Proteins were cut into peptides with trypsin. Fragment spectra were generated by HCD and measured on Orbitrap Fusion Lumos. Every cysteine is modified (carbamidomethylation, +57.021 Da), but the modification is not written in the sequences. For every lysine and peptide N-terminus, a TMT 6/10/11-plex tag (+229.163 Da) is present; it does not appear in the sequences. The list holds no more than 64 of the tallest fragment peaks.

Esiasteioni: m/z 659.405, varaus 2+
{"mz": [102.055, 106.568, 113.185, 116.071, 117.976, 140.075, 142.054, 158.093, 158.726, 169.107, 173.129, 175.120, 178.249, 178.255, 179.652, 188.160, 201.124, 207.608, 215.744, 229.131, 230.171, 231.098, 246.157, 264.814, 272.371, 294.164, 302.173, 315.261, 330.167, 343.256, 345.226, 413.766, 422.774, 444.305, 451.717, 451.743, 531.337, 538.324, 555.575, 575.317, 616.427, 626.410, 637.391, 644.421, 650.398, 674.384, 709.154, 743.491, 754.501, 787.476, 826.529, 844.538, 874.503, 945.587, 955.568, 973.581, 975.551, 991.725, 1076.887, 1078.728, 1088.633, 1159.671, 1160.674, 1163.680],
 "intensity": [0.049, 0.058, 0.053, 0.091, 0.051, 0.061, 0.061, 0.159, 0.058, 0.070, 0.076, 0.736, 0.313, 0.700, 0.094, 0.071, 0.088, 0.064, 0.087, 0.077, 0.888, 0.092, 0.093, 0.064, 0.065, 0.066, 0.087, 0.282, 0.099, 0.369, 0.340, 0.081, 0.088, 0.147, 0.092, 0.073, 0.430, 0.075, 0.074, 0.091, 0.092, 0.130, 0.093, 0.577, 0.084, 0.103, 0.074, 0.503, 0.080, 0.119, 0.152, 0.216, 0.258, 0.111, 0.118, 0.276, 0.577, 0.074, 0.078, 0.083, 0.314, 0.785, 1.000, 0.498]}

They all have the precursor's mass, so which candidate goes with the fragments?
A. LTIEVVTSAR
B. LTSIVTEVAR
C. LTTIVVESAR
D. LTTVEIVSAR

LTSIVTEVAR, labeled B.

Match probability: 99%
Identified fragments:
y1	175.120
y2	246.157
y3	345.226
y5	575.317
y6	674.384
y7	787.476
y8	874.503
y9	975.551
b1	343.256
b2	444.305
b3	531.337
b4	644.421
b5	743.491
b6	844.538
b7	973.581
y1-NH3	158.093
y2-NH3	229.131
b4-H2O	626.410
b6-H2O	826.529
b7-H2O	955.568
a1	315.261
a4	616.427
a7	945.587
prec-H2O 2+	650.398
internal-SI-CO	173.129
internal-SI	201.124
internal-TE	231.098
internal-TSI	302.173
internal-VTE	330.167
imm. E	102.055
tag ion	230.171